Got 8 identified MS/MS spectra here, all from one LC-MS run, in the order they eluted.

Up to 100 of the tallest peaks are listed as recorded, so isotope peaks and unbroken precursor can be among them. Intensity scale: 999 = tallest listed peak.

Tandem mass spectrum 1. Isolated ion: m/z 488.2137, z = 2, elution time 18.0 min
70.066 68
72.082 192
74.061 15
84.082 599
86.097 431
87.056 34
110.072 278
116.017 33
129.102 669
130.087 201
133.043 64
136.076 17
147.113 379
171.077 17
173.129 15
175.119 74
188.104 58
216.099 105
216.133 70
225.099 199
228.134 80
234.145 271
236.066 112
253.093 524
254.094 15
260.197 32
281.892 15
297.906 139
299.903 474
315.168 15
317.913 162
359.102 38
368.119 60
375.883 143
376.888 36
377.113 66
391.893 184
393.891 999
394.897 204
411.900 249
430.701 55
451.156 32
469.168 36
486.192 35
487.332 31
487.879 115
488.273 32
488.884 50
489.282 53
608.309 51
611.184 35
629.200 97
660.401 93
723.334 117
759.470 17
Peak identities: 147.113 y1 +K, 234.145 y2 +S, 608.309 y5 +TC(cam)I, 723.334 y6 +D, 430.701 y7++ +H, 253.093 b2 +DH, 368.119 b3 +D, 469.168 b4 +T, 629.200 b5 +C(cam), 129.102 y1-H2O, 130.087 y1-NH3, 216.133 y2-H2O, 451.156 b4-H2O, 611.184 b5-H2O, 225.099 a2, 359.102 int. DTC(cam)-H2O, 377.113 int. DTC(cam), 74.061 immonium T, 84.082 immonium K-NH3, 86.097 immonium L/I, 110.072 immonium H, 133.043 immonium C(cam), 254.094 b2 M+1
First choice: DHDTC(cam)ISK (prob. 99%)
Elemental formula: C38H62N12O16S | Matched intensity: 53% | Backbone bonds with an ion: 7 of 7 | Observed mass: 974.413 Da

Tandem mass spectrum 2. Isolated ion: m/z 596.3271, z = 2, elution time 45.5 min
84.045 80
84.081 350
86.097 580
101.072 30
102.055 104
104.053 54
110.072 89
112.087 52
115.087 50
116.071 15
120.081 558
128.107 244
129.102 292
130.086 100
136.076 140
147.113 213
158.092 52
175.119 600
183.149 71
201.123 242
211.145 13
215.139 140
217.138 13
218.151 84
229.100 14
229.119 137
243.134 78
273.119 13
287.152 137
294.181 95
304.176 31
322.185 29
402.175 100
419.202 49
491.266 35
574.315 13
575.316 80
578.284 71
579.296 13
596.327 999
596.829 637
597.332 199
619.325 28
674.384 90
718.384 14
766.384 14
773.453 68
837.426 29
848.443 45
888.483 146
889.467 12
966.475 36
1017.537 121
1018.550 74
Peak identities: 175.119 y1 +R, 575.316 y5, 674.384 y6 +V, 773.453 y7 +V, 888.483 y8 +D, 304.176 b2 +FR, 419.202 b3 +D, 718.384 b6 +VVT, 1017.537 b9 +LAD, 158.092 y1-NH3, 273.119 y2-NH3, 287.152 b2-NH3, 402.175 b3-NH3, 596.327 parent++, 201.123 int. VT, 215.139 int. TL, 86.097 immonium L/I, 112.087 immonium R-NH3, 120.081 immonium F, 596.829 parent++ M+1, 597.332 parent++ M+2
First choice: FRDVVTLADR (prob. 99%)
Elemental formula: C52H86N16O16 | Matched intensity: 65% | Backbone bonds with an ion: 6 of 9 | Taxon: Arabidopsis thaliana | Observed mass: 1190.640 Da

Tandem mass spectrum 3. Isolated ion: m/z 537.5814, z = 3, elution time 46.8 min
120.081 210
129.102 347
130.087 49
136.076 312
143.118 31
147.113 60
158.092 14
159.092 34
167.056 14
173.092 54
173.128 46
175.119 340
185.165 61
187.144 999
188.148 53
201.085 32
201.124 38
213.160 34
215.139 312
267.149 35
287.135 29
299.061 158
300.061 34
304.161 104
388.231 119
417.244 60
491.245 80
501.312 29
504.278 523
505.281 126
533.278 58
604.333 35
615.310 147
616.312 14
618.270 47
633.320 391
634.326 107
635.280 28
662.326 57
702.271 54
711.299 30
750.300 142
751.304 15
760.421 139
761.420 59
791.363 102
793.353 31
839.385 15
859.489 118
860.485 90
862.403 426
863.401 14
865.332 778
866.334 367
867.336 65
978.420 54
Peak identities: 175.119 y1 +R, 304.161 y2 +E, 417.244 y3 +L, 504.278 y4 +S, 633.320 y5 +E, 635.280 b5, 750.300 b6 +D, 865.332 b7 +D, 978.420 b8 +L, 158.092 y1-NH3, 287.135 y2-NH3, 615.310 y5-H2O, 173.128 int. SL-CO, 201.124 int. SL, 136.076 immonium Y, 505.281 y4 M+1, 616.312 y5-H2O M+1, 634.326 y5 M+1, 751.304 b6 M+1, 866.334 b7 M+1, 867.336 b7 M+2
First choice: YAREDDDLESLER (prob. 99%)
Elemental formula: C66H103N19O28 | Matched intensity: 48% | Backbone bonds with an ion: 8 of 12 | Observed mass: 1609.722 Da

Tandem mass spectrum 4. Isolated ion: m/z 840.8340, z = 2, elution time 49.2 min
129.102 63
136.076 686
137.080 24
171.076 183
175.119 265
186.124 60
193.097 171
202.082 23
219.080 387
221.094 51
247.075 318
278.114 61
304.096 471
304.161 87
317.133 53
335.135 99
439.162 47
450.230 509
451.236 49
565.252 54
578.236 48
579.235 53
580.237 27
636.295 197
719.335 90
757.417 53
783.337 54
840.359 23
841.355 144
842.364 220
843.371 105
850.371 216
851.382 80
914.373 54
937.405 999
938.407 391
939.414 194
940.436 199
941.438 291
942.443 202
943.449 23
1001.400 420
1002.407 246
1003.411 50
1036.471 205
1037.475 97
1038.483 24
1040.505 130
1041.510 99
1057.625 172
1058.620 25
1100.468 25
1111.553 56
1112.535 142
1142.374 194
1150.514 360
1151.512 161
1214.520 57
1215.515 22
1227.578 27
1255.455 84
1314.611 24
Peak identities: 175.119 y1 +R, 450.230 y4 +STS, 565.252 y5 +D, 636.295 y6 +A, 783.337 y7 +M(ox), 914.373 y8 +M, 1001.400 y9 +S, 1100.468 y10 +V, 1214.520 y11 +N, 247.075 b2 +DM, 304.096 b3 +G, 719.335 y7-CH4SO, 850.371 y8-CH4SO, 937.405 y9-CH4SO, 1036.471 y10-CH4SO, 1150.514 y11-CH4SO, 219.080 a2, 193.097 int. GY-CO, 221.094 int. GY, 278.114 int. YN, 335.135 int. GYN, 136.076 immonium Y, 137.080 immonium Y M+1, 451.236 y4 M+1, 851.382 y8-CH4SO M+1, 938.407 y9-CH4SO M+1, 939.414 y9-CH4SO M+2, 1002.407 y9 M+1, 1003.411 y9 M+2, 1037.475 y10-CH4SO M+1, 1038.483 y10-CH4SO M+2, 1151.512 y11-CH4SO M+1, 1215.515 y11 M+1
First choice: DMGYNVSMM(ox)ADSTSR (prob. 85%) / DMGYNVSM(ox)MADSTSR (prob. 10%)
Same sequence; the site is what is uncertain.
Elemental formula: C65H105N19O27S3 | Matched intensity: 71% | Backbone bonds with an ion: 11 of 14 | Observed mass: 1679.653 Da

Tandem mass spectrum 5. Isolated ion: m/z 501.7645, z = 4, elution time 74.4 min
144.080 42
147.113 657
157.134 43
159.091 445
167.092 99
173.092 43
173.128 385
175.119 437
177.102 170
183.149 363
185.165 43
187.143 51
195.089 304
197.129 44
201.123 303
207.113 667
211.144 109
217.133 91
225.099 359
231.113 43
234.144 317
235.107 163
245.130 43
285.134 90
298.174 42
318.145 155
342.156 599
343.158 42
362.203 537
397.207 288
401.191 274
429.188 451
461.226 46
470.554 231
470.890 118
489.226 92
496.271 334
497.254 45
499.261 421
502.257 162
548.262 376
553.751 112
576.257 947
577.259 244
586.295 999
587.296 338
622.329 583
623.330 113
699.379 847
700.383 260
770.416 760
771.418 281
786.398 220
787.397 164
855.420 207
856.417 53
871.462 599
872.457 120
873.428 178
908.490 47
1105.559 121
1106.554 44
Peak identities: 147.113 y1 +K, 362.203 y3 +SQ, 499.261 y4 +H, 167.092 y4+++, 586.295 y5 +S, 699.379 y6 +L, 770.416 y7 +A, 871.462 y8 +T, 1105.559 y10 +SF, 201.123 b2 +IS, 786.398 b7, 173.092 y3-NH3++, 285.134 y5-NH3++, 173.128 a2, 183.149 int. PL-CO, 195.089 int. GH, 207.113 int. SF-CO, 211.144 int. PL, 217.133 int. FP-CO, 225.099 int. SH, 235.107 int. SF, 245.130 int. FP, 298.174 int. PLS, 342.156 int. FGH, 429.188 int. SFGH, 489.226 int. FGHF, 343.158 int. FGH M+1, 587.296 y5 M+1, 700.383 y6 M+1, 771.418 y7 M+1, 787.397 b7 M+1, 1106.554 y10 M+1
First choice: ISFGHFPLSFTALSHSQK (prob. 99%)
Elemental formula: C94H138N24O25 | Matched intensity: 63% | Backbone bonds with an ion: 10 of 17 | Observed mass: 2003.029 Da

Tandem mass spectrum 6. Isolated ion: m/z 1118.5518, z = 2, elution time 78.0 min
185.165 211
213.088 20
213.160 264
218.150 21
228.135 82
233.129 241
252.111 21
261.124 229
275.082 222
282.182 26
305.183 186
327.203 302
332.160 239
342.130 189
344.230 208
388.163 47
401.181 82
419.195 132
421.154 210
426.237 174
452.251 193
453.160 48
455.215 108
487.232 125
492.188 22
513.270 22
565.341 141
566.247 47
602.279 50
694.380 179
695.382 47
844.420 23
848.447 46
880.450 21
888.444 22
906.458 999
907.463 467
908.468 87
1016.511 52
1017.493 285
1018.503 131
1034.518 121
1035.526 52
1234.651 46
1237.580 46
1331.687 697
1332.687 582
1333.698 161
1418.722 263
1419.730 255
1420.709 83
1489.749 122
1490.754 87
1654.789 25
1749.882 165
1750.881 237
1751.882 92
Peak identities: 218.150 y2 +AK, 305.183 y3 +S, 452.251 y4 +F, 565.341 y5 +L, 694.380 y6 +E, 906.458 y8 +PD, 1034.518 y9 +Q, 1331.687 y12 +PSI, 1418.722 y13 +S, 1489.749 y14 +A, 1749.882 y16 +PY, 213.160 b2 +VL, 327.203 b3 +N, 487.232 b4 +C(cam), 888.444 y8-H2O, 1016.511 y9-H2O, 1017.493 y9-NH3, 185.165 a2, 213.088 int. PD, 228.135 int. LN, 233.129 int. PY-CO, 261.124 int. PY, 275.082 int. NC(cam), 332.160 int. PYA, 342.130 int. PDE, 388.163 int. LNC(cam), 419.195 int. PYAS, 421.154 int. C(cam)PY, 426.237 int. PSIQ, 455.215 int. PDEL, 602.279 int. PDELF, 695.382 y6 M+1, 907.463 y8 M+1, 908.468 y8 M+2, 1018.503 y9-NH3 M+1, 1035.526 y9 M+1, 1332.687 y12 M+1, 1333.698 y12 M+2, 1419.730 y13 M+1, 1490.754 y14 M+1, 1750.881 y16 M+1, 1751.882 y16 M+2
First choice: VLNC(cam)PYASPSIQPDELFSAK (prob. 99%)
Elemental formula: C100H154N24O32S | Matched intensity: 92% | Backbone bonds with an ion: 13 of 19 | Observed mass: 2235.089 Da

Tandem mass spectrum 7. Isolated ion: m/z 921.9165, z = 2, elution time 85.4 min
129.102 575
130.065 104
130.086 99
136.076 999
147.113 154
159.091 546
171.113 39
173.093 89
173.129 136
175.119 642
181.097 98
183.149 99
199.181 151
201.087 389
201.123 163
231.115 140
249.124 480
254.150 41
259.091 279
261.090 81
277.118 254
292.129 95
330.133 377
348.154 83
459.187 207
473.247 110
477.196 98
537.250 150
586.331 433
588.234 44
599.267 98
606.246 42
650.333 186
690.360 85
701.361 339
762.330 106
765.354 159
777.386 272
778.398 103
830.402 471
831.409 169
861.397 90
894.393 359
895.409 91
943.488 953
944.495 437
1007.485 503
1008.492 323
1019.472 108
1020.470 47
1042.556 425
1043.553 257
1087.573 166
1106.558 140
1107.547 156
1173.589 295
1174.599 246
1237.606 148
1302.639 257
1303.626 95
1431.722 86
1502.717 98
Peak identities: 175.119 y1 +R, 537.250 y4 +SM(ox)Q, 650.333 y5 +I, 765.354 y6 +D, 894.393 y7 +E, 1007.485 y8 +L, 1106.558 y9 +V, 1237.606 y10 +M, 277.118 b2 +EF, 348.154 b3 +A, 477.196 b4 +E, 606.246 b5 +E, 473.247 y4-CH4SO, 586.331 y5-CH4SO, 701.361 y6-CH4SO, 830.402 y7-CH4SO, 943.488 y8-CH4SO, 1042.556 y9-CH4SO, 1173.589 y10-CH4SO, 1302.639 y11-CH4SO, 1502.717 y13-CH4SO, 459.187 b4-H2O, 588.234 b5-H2O, 249.124 a2, 831.409 y7-CH4SO M+1, 944.495 y8-CH4SO M+1, 1008.492 y8 M+1, 1043.553 y9-CH4SO M+1, 1174.599 y10-CH4SO M+1
First choice: EFAEEMVLEDISM(ox)QR (prob. 99%)
Elemental formula: C77H123N19O29S2 | Matched intensity: 57% | Backbone bonds with an ion: 11 of 14 | Taxon: Arabidopsis thaliana | Observed mass: 1841.818 Da

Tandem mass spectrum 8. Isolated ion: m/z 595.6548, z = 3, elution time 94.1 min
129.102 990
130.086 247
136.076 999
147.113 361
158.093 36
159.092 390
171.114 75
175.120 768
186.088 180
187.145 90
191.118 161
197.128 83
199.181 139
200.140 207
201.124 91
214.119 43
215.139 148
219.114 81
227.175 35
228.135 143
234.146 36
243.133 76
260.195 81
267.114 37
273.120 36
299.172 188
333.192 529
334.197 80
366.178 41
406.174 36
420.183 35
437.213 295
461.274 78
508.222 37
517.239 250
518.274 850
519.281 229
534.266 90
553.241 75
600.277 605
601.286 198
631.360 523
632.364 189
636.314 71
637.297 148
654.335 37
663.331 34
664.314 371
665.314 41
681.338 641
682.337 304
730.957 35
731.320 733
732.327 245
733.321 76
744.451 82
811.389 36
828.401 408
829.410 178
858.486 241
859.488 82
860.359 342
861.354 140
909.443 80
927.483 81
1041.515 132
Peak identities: 147.113 y1 +K, 333.192 y2 +W, 518.274 y4 +GQ, 631.360 y5 +L, 744.451 y6 +L, 858.486 y7 +N, 534.266 b5, 681.338 b6 +F, 828.401 b7 +F, 927.483 b8 +V, 1041.515 b9 +N, 129.102 y1-H2O, 130.086 y1-NH3, 517.239 b5-NH3, 663.331 b6-H2O, 664.314 b6-NH3, 811.389 b7-NH3, 654.335 b12-NH3++, 158.093 int. GQ-CO, 171.114 int. LG, 186.088 int. GQ, 199.181 int. LL-CO, 200.140 int. NL-CO, 214.119 int. VN, 227.175 int. LL, 228.135 int. NL, 299.172 int. LGQ, 406.174 int. FSGN, 159.092 immonium W, 334.197 y2 M+1, 519.281 y4 M+1, 632.364 y5 M+1, 665.314 b6-NH3 M+1, 682.337 b6 M+1, 829.410 b7 M+1, 859.488 y7 M+1
First choice: KFSGNFFVNLLGQWK (prob. 99%)
Elemental formula: C87H125N21O20 | Matched intensity: 59% | Backbone bonds with an ion: 9 of 14 | Observed mass: 1783.943 Da

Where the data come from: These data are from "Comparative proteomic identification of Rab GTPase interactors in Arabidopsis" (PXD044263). Sample source (organism): Arabidopsis thaliana. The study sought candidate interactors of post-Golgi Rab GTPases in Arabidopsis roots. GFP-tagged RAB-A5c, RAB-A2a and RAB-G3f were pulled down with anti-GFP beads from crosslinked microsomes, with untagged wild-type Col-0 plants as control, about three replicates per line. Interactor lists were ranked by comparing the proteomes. Conditions of this sample: strain: Col-0; material: roots; treatment: naphthyl acetic acid; dose: 5 µM; time: 3 days after treatment (17 days growth); medium: 0.3x Murashige and Skoog, 1% sucrose, liquid; extract: anti-GFP co-immunoprecipitation of crosslinked microsomes. Digestion: trypsin. These spectra were measured on Q Exactive.